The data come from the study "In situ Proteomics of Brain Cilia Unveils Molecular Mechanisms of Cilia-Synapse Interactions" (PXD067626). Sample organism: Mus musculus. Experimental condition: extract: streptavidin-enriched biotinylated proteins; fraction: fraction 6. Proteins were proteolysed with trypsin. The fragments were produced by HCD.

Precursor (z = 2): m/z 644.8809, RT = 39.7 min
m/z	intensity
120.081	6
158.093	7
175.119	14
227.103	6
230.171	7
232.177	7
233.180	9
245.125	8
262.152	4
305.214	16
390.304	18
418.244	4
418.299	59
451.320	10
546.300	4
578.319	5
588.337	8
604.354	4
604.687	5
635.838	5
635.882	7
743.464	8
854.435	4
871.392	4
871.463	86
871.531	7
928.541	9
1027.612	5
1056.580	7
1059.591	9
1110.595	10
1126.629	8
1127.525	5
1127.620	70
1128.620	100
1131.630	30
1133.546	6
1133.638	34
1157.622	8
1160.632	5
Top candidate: [+304.2071]-LPEVQGVSR - 99%
Modified residues: a TMTpro tag on the N-terminus | Organism: Mus musculus | Observed mass: 1287.747 Da
What each peak is:
120.081	6	none
158.093	7	y1-NH3
175.119	14	y1
227.103	6	none
230.171	7	none
232.177	7	none
233.180	9	none
245.125	8	y2-NH3
262.152	4	y2
305.214	16	whole tag
390.304	18	a1
418.244	4	y4
418.299	59	b1
451.320	10	none
546.300	4	y5
578.319	5	none
588.337	8	none
604.354	4	none
604.687	5	none
635.838	5	none
635.882	7	precursor-H2O^2
743.464	8	b4
854.435	4	y8-NH3
871.392	4	none
871.463	86	y8
871.531	7	none
928.541	9	b6
1027.612	5	b7
1056.580	7	none
1059.591	9	none
1110.595	10	none
1126.629	8	none
1127.525	5	none
1127.620	70	none
1128.620	100	none
1131.630	30	none
1133.546	6	none
1133.638	34	none
1157.622	8	none
1160.632	5	none